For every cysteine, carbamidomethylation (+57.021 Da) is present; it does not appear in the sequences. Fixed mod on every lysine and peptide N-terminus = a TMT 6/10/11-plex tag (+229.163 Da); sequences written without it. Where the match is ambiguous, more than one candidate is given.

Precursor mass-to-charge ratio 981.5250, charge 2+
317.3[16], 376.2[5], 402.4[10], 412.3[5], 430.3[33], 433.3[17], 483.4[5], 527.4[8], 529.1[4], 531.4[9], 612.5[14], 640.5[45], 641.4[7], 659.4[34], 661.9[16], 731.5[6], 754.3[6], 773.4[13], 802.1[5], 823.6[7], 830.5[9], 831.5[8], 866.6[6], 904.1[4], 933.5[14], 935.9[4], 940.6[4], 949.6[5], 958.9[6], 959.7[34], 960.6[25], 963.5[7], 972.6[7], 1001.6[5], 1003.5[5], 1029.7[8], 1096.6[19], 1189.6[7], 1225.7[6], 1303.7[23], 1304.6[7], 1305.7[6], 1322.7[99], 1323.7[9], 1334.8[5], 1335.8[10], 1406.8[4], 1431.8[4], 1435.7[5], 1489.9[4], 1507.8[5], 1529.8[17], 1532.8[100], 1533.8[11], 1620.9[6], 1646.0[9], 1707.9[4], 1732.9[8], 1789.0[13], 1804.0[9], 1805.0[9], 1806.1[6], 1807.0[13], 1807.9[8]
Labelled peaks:
376.2: y1 +K
433.3: y2 +G
659.4: y4 +PE
773.4: y5 +N
933.5: y6 +C
1096.6: y7 +Y
1225.7: y8 +E
1322.7: y9 +P
661.9: y9^2
1435.7: y10 +L
1532.8: y11 +P
1646.0: y12 +L
823.6: y12^2
317.3: b1 +S
430.3: b2 +L
527.4: b3 +P
640.5: b4 +L
866.6: b6 +PE
1029.7: b7 +Y
1189.6: b8 +C
1303.7: b9 +N
1529.8: b11 +PE
412.3: b2-H2O
402.4: a2
612.5: a4
1001.6: a7
972.6: precursor-H2O^2
1323.7: y9 M+1
1533.8: y11 M+1
Hits:
  SLPLPEYCNPEGK - almost certain, 99%
Chemical formula: C82[13C]8H142N18[15N]2O26S
Monoisotopic mass: 1961.0334 Da
Share of listed intensity explained: 67%
Bond coverage: 11 of 12
Protein: Probable JmjC domain-containing histone demethylation protein 2C (JMJD1C, Q15652)
Protein's organism: Homo sapiens
Precursor neutral mass: 1961.035 Da

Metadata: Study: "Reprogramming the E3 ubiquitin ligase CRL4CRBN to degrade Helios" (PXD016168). The sample comes from Homo sapiens. Conditions of this sample: run type: fraction series; strain: Jurkat; material: cells; health: T-cell acute lymphoblastic leukemia cell line; time: 4 hours; tmt channels: vehicle (DMSO) x3, ALV1 1 µM, ALV2 1 µM; fraction: 24. Digestion of the proteins employed trypsin. Fragmentation was carried out by CID, with Orbitrap Fusion Lumos as the instrument. MS2 resolution: low (0.5 m/z tolerance).